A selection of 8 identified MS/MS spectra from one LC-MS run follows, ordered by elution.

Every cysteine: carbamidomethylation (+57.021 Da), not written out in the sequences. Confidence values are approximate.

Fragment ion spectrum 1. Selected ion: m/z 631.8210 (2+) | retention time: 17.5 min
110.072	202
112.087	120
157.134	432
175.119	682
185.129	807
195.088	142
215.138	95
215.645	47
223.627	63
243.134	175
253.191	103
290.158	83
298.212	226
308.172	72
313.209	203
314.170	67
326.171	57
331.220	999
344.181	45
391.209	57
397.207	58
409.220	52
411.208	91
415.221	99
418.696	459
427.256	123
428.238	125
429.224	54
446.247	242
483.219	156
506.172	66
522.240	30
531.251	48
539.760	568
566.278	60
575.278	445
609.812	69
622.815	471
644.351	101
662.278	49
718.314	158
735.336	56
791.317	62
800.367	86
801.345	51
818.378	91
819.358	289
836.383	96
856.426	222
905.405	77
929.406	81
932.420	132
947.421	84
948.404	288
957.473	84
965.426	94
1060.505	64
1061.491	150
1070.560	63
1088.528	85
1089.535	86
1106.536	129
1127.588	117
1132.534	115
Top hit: IAIETSSDDRR (confidence 0.99)
Formula: C50H87N17O21 | From protein: Molecular chaperone Hsp18 (Small heat shock protein) (Hsp18, Q0RIJ5) | Taxon: Frankia alni
Explained peaks:
110.072	202	unknown
112.087	120	immonium R-NH3
157.134	432	a2
175.119	682	y1
185.129	807	b2
195.088	142	unknown
215.138	95	int(IE-CO)
215.645	47	unknown
223.627	63	unknown
243.134	175	int(IE)
253.191	103	unknown
290.158	83	unknown
298.212	226	b3
308.172	72	unknown
313.209	203	y2-H2O
314.170	67	int(AIE)
326.171	57	int(IET-H2O)
331.220	999	y2
344.181	45	int(IET)
391.209	57	unknown
397.207	58	unknown
409.220	52	unknown
411.208	91	unknown
415.221	99	int(AIET)
418.696	459	y7^2+
427.256	123	b4
428.238	125	y3-H2O
429.224	54	y3-NH3
446.247	242	y3
483.219	156	y8^2+
506.172	66	unknown
522.240	30	unknown
531.251	48	y9-NH3^2+
539.760	568	y9^2+
566.278	60	y10-H2O^2+
575.278	445	y10^2+
609.812	69	unknown
622.815	471	precursor-H2O^2+
644.351	101	unknown
662.278	49	unknown
718.314	158	y6-NH3
735.336	56	y6
791.317	62	unknown
800.367	86	unknown
801.345	51	unknown
818.378	91	y7-H2O
819.358	289	y7-NH3
836.383	96	y7
856.426	222	unknown
905.405	77	unknown
929.406	81	unknown
932.420	132	b9
947.421	84	y8-H2O
948.404	288	y8-NH3
957.473	84	unknown
965.426	94	y8
1060.505	64	y9-H2O
1061.491	150	y9-NH3
1070.560	63	unknown
1088.528	85	b10
1089.535	86	b10 iso1
1106.536	129	unknown
1127.588	117	unknown
1132.534	115	unknown

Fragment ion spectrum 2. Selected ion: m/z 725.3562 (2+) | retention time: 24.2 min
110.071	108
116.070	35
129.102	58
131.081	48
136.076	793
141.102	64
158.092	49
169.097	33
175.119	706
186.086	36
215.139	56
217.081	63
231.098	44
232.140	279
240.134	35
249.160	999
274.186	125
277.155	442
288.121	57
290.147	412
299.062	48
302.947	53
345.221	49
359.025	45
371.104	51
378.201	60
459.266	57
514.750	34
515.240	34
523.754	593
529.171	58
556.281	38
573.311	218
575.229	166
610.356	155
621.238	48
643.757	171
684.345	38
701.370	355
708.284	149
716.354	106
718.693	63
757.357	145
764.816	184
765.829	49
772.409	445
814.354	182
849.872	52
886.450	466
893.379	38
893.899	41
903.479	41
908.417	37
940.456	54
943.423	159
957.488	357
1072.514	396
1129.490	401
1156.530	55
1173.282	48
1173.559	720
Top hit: YLTDANAQNNAVR (confidence 0.99)
Formula: C60H96N20O22 | From protein: ABC peptide transporter membrane component (FRAAL4839, Q0RGA8) | Taxon: Frankia alni
Explained peaks:
110.071	108	unknown
116.070	35	unknown
129.102	58	unknown
131.081	48	unknown
136.076	793	immonium Y
141.102	64	unknown
158.092	49	y1-NH3
169.097	33	unknown
175.119	706	y1
186.086	36	int(AN)
215.139	56	int(LT)
217.081	63	int(TD)
231.098	44	unknown
232.140	279	unknown
240.134	35	unknown
249.160	999	a2
274.186	125	y2
277.155	442	b2
288.121	57	int(TDA)
290.147	412	unknown
299.062	48	unknown
302.947	53	unknown
345.221	49	y3
359.025	45	unknown
371.104	51	unknown
378.201	60	b3
459.266	57	y4
514.750	34	unknown
515.240	34	unknown
523.754	593	unknown
529.171	58	unknown
556.281	38	y5-NH3
573.311	218	y5
575.229	166	unknown
610.356	155	unknown
621.238	48	unknown
643.757	171	unknown
684.345	38	y6-NH3
701.370	355	y6
708.284	149	unknown
716.354	106	precursor-H2O^2+
718.693	63	unknown
757.357	145	unknown
764.816	184	unknown
765.829	49	unknown
772.409	445	y7
814.354	182	unknown
849.872	52	unknown
886.450	466	y8
893.379	38	unknown
893.899	41	unknown
903.479	41	unknown
908.417	37	unknown
940.456	54	y9-NH3
943.423	159	unknown
957.488	357	y9
1072.514	396	y10
1129.490	401	unknown
1156.530	55	y11-NH3
1173.282	48	unknown
1173.559	720	y11

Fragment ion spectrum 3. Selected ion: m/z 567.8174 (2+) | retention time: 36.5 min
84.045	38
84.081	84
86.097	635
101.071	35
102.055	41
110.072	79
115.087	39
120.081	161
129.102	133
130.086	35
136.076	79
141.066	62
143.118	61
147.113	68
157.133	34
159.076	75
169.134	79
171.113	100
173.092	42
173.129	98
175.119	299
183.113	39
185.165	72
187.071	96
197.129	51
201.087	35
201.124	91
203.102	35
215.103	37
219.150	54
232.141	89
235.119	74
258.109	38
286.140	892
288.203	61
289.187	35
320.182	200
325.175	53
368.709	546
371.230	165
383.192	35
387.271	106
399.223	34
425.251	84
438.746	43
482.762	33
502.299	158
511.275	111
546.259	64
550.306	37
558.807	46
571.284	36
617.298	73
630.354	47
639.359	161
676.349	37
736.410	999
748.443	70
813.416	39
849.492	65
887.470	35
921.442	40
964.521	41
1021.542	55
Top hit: LGDLPHDVLR (confidence 0.99)
Formula: C50H83N15O15 | From protein: Amidohydrolase-related domain-containing protein (FRAAL3096, Q0RL65) | Taxon: Frankia alni
Explained peaks:
84.045	38	unknown
84.081	84	unknown
86.097	635	immonium L/I
101.071	35	unknown
102.055	41	unknown
110.072	79	immonium H
115.087	39	unknown
120.081	161	unknown
129.102	133	unknown
130.086	35	unknown
136.076	79	unknown
141.066	62	unknown
143.118	61	a2
147.113	68	unknown
157.133	34	unknown
159.076	75	unknown
169.134	79	unknown
171.113	100	b2
173.092	42	unknown
173.129	98	unknown
175.119	299	y1
183.113	39	unknown
185.165	72	unknown
187.071	96	unknown
197.129	51	unknown
201.087	35	unknown
201.124	91	unknown
203.102	35	unknown
215.103	37	int(DV)
219.150	54	unknown
232.141	89	unknown
235.119	74	int(PH)
258.109	38	unknown
286.140	892	b3
288.203	61	y2
289.187	35	unknown
320.182	200	y5^2+
325.175	53	unknown
368.709	546	y6^2+
371.230	165	a4
383.192	35	int(GDLP)
387.271	106	y3
399.223	34	b4
425.251	84	y7^2+
438.746	43	unknown
482.762	33	y8^2+
502.299	158	y4
511.275	111	y9^2+
546.259	64	unknown
550.306	37	unknown
558.807	46	precursor-H2O^2+
571.284	36	unknown
617.298	73	unknown
630.354	47	unknown
639.359	161	y5
676.349	37	unknown
736.410	999	y6
748.443	70	unknown
813.416	39	unknown
849.492	65	y7
887.470	35	unknown
921.442	40	unknown
964.521	41	y8
1021.542	55	y9

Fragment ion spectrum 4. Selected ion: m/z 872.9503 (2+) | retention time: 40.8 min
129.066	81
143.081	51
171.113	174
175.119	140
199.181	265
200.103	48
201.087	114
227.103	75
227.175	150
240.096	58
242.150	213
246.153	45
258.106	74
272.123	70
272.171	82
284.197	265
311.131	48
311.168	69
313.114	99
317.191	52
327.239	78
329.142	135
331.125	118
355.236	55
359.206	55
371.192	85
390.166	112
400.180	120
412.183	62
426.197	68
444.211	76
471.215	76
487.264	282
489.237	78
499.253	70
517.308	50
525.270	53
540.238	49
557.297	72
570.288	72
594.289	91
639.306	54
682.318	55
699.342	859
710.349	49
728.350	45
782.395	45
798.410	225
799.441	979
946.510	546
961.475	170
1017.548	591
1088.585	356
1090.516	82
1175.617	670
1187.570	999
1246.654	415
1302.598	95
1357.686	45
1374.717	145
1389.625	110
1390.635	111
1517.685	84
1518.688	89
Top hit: VAAEQASAAFPNASLAAR (confidence 0.99)
Formula: C75H121N23O25 | From protein: Methyltransferase (FRAAL1695, Q0RQ28) | Taxon: Frankia alni
Explained peaks:
129.066	81	unknown
143.081	51	int(AA)
171.113	174	b2
175.119	140	y1
199.181	265	unknown
200.103	48	int(QA)
201.087	114	int(AE)
227.103	75	unknown
227.175	150	unknown
240.096	58	unknown
242.150	213	b3
246.153	45	y2
258.106	74	unknown
272.123	70	int(AAE)
272.171	82	unknown
284.197	265	unknown
311.131	48	unknown
311.168	69	unknown
313.114	99	unknown
317.191	52	y3
327.239	78	unknown
329.142	135	unknown
331.125	118	unknown
355.236	55	unknown
359.206	55	unknown
371.192	85	b4
390.166	112	unknown
400.180	120	int(AAEQ)
412.183	62	unknown
426.197	68	unknown
444.211	76	unknown
471.215	76	unknown
487.264	282	unknown
489.237	78	unknown
499.253	70	b5
517.308	50	y5
525.270	53	unknown
540.238	49	unknown
557.297	72	unknown
570.288	72	b6
594.289	91	unknown
639.306	54	b7-H2O
682.318	55	unknown
699.342	859	unknown
710.349	49	b8-H2O
728.350	45	unknown
782.395	45	unknown
798.410	225	unknown
799.441	979	y8
946.510	546	y9
961.475	170	unknown
1017.548	591	y10
1088.585	356	y11
1090.516	82	unknown
1175.617	670	y12
1187.570	999	unknown
1246.654	415	y13
1302.598	95	unknown
1357.686	45	y14-NH3
1374.717	145	y14
1389.625	110	unknown
1390.635	111	unknown
1517.685	84	unknown
1518.688	89	unknown

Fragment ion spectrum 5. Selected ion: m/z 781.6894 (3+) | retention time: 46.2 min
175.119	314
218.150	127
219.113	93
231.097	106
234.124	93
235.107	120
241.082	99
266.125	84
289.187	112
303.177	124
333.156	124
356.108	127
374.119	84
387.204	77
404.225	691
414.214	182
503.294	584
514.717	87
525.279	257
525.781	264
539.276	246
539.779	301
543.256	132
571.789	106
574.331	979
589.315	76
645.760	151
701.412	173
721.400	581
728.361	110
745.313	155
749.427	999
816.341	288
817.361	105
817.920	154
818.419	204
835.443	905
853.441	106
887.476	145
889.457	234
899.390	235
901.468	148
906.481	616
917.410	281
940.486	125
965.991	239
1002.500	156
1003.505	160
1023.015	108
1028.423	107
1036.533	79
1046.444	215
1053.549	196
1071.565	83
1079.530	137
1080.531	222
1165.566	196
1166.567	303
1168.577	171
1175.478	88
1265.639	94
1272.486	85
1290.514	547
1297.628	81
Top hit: YLHESDATEEDFANFAVTQR (confidence 0.99)
Formula: C102H147N27O37 | From protein: Lipid transfer protein (FRAAL0409, Q0RTL4) | Taxon: Frankia alni
Explained peaks:
175.119	314	y1
218.150	127	unknown
219.113	93	int(FA)
231.097	106	int(TE)
234.124	93	unknown
235.107	120	unknown
241.082	99	unknown
266.125	84	unknown
289.187	112	unknown
303.177	124	y2
333.156	124	int(FAN)
356.108	127	int(EED-H2O)
374.119	84	int(EED)
387.204	77	unknown
404.225	691	y3
414.214	182	b3
503.294	584	y4
514.717	87	b9-H2O^2+
525.279	257	unknown
525.781	264	unknown
539.276	246	unknown
539.779	301	unknown
543.256	132	b4
571.789	106	unknown
574.331	979	y5
589.315	76	unknown
645.760	151	b11^2+
701.412	173	unknown
721.400	581	y6
728.361	110	unknown
745.313	155	b6
749.427	999	unknown
816.341	288	unknown
817.361	105	unknown
817.920	154	unknown
818.419	204	y7-NH3
835.443	905	y7
853.441	106	unknown
887.476	145	unknown
889.457	234	y8-NH3
899.390	235	b8-H2O
901.468	148	unknown
906.481	616	y8
917.410	281	unknown
940.486	125	unknown
965.991	239	unknown
1002.500	156	unknown
1003.505	160	unknown
1023.015	108	unknown
1028.423	107	unknown
1036.533	79	unknown
1046.444	215	b9
1053.549	196	y9
1071.565	83	unknown
1079.530	137	unknown
1080.531	222	unknown
1165.566	196	unknown
1166.567	303	unknown
1168.577	171	y10
1175.478	88	b10
1265.639	94	unknown
1272.486	85	unknown
1290.514	547	b11
1297.628	81	y11

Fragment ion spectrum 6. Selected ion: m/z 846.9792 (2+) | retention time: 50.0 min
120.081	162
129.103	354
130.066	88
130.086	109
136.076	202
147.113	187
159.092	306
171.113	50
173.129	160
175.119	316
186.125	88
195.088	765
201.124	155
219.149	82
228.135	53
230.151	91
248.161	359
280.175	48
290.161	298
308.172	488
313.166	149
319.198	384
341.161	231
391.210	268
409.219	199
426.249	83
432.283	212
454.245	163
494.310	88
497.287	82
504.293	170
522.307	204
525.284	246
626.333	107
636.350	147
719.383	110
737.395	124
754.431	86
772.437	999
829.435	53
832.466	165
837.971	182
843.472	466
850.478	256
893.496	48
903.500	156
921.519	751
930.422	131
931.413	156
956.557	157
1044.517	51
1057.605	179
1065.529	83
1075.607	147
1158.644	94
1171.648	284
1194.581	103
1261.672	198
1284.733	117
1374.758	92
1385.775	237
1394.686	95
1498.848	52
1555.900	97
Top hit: HGITINTIAPGWIATK (confidence 0.99)
Formula: C78H125N21O21 | From protein: 3-oxoacyl-[acyl-carrier-protein] reductase (FRAAL3528, Q0RJY9) | Taxon: Frankia alni
Explained peaks:
120.081	162	unknown
129.103	354	y1-H2O
130.066	88	unknown
130.086	109	y1-NH3
136.076	202	unknown
147.113	187	y1
159.092	306	immonium W
171.113	50	int(GI)
173.129	160	unknown
175.119	316	unknown
186.125	88	unknown
195.088	765	b2
201.124	155	unknown
219.149	82	unknown
228.135	53	int(IN)
230.151	91	y2-H2O
248.161	359	y2
280.175	48	a3
290.161	298	b3-H2O
308.172	488	b3
313.166	149	unknown
319.198	384	y3
341.161	231	int(PGW)
391.210	268	b4-H2O
409.219	199	b4
426.249	83	unknown
432.283	212	y4
454.245	163	int(PGWI)
494.310	88	a5
497.287	82	unknown
504.293	170	b5-H2O
522.307	204	b5
525.284	246	int(PGWIA)
626.333	107	int(PGWIAT)
636.350	147	b6
719.383	110	b7-H2O
737.395	124	b7
754.431	86	y7-H2O
772.437	999	y7
829.435	53	unknown
832.466	165	b8-H2O
837.971	182	precursor-H2O^2+
843.472	466	y8
850.478	256	b8
893.496	48	unknown
903.500	156	b9-H2O
921.519	751	b9
930.422	131	unknown
931.413	156	unknown
956.557	157	y9
1044.517	51	unknown
1057.605	179	y10
1065.529	83	unknown
1075.607	147	unknown
1158.644	94	unknown
1171.648	284	y11
1194.581	103	unknown
1261.672	198	b12
1284.733	117	y12
1374.758	92	b13
1385.775	237	y13
1394.686	95	unknown
1498.848	52	unknown
1555.900	97	y15

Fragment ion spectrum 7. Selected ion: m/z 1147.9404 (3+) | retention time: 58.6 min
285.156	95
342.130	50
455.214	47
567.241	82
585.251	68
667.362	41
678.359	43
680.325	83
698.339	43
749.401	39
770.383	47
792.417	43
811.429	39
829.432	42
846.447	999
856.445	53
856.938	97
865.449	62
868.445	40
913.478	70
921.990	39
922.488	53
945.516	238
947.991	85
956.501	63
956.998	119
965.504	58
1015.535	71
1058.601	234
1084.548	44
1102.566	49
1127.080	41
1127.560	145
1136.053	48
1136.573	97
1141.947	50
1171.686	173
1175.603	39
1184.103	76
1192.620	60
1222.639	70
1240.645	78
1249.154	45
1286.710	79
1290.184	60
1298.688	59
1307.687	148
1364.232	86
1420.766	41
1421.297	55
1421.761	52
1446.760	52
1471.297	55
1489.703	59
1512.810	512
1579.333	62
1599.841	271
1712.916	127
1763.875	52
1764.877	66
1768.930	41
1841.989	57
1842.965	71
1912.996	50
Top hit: QGVSETLLGLGHASLHELSPEDILVPAGFAIDR (confidence 0.99)
Formula: C153H245N41O49 | From protein: FMN-dependent alpha-hydroxy acid dehydrogenase (FRAAL3579, Q0RJT8) | Taxon: Frankia alni
Explained peaks:
285.156	95	b3
342.130	50	int(PED)
455.214	47	int(PEDI)
567.241	82	unknown
585.251	68	b6-NH3
667.362	41	unknown
678.359	43	y6
680.325	83	unknown
698.339	43	b7-NH3
749.401	39	y7
770.383	47	unknown
792.417	43	b16-NH3^2+
811.429	39	b8-NH3
829.432	42	unknown
846.447	999	y8
856.445	53	b17-H2O^2+
856.938	97	b17-NH3^2+
865.449	62	b17^2+
868.445	40	b9-NH3
913.478	70	b18-NH3^2+
921.990	39	b18^2+
922.488	53	b18^2+ iso1
945.516	238	y9
947.991	85	unknown
956.501	63	b19-H2O^2+
956.998	119	b19-NH3^2+
965.504	58	b19^2+
1015.535	71	unknown
1058.601	234	y10
1084.548	44	unknown
1102.566	49	unknown
1127.080	41	unknown
1127.560	145	b22-NH3^2+
1136.053	48	unknown
1136.573	97	unknown
1141.947	50	precursor-H2O^3+
1171.686	173	y11
1175.603	39	b12-NH3
1184.103	76	b23-NH3^2+
1192.620	60	unknown
1222.639	70	y23^2+
1240.645	78	b24-NH3^2+
1249.154	45	b24^2+
1286.710	79	y12
1290.184	60	b25-NH3^2+
1298.688	59	b25^2+
1307.687	148	y25^2+
1364.232	86	y26^2+
1420.766	41	y27^2+
1421.297	55	unknown
1421.761	52	unknown
1446.760	52	b15-NH3
1471.297	55	y28^2+
1489.703	59	unknown
1512.810	512	y14
1579.333	62	y30^2+
1599.841	271	y15
1712.916	127	y16
1763.875	52	unknown
1764.877	66	unknown
1768.930	41	unknown
1841.989	57	unknown
1842.965	71	b18
1912.996	50	b19-NH3

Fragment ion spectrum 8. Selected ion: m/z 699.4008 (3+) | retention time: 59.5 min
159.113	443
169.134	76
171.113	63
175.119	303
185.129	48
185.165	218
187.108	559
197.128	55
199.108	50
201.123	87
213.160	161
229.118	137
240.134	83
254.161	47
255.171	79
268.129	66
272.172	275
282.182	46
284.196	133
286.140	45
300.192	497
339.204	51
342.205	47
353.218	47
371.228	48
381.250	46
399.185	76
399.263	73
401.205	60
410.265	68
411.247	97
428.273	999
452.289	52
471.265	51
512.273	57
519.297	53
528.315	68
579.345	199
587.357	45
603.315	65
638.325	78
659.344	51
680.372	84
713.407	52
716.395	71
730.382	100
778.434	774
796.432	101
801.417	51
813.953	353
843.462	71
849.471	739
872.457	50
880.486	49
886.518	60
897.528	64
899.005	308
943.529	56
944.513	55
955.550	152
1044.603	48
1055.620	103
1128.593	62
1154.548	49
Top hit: SVLVAAPVSDLFAIVADPRR (confidence 0.99)
Formula: C95H158N26O27 | From protein: Dimethyladenosine transferase (FRAAL4043, Q0RII3) | Taxon: Frankia alni
Explained peaks:
159.113	443	a2
169.134	76	int(PV-CO)
171.113	63	int(VA)
175.119	303	y1
185.129	48	int(AI)
185.165	218	int(VL-CO)
187.108	559	b2
197.128	55	int(PV)
199.108	50	unknown
201.123	87	int(DL-CO)
213.160	161	int(VL)
229.118	137	int(DL)
240.134	83	int(AAP)
254.161	47	int(PR)
255.171	79	unknown
268.129	66	unknown
272.172	275	unknown
282.182	46	b3-H2O
284.196	133	int(LVA)
286.140	45	int(VAD)
300.192	497	b3
339.204	51	int(VAAP)
342.205	47	unknown
353.218	47	unknown
371.228	48	unknown
381.250	46	b4-H2O
399.185	76	int(PVSD)
399.263	73	b4
401.205	60	unknown
410.265	68	y3-H2O
411.247	97	y3-NH3
428.273	999	y3
452.289	52	b5-H2O
471.265	51	unknown
512.273	57	int(PVSDL)
519.297	53	unknown
528.315	68	unknown
579.345	199	y10^2+
587.357	45	unknown
603.315	65	unknown
638.325	78	unknown
659.344	51	int(PVSDLF)
680.372	84	y12^2+
713.407	52	y6
716.395	71	unknown
730.382	100	unknown
778.434	774	y14^2+
796.432	101	unknown
801.417	51	unknown
813.953	353	y15^2+
843.462	71	unknown
849.471	739	y16^2+
872.457	50	unknown
880.486	49	unknown
886.518	60	unknown
897.528	64	y8
899.005	308	y17^2+
943.529	56	unknown
944.513	55	unknown
955.550	152	y18^2+
1044.603	48	y9
1055.620	103	unknown
1128.593	62	unknown
1154.548	49	unknown

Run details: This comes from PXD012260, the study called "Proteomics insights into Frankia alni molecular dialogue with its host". The analysed material came from Frankia alni ACN14a. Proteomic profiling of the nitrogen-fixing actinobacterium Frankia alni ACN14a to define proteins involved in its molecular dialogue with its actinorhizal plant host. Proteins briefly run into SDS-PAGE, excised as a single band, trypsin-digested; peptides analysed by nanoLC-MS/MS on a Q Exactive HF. The sample: strain: ACN14a. Protein digestion was performed with trypsin.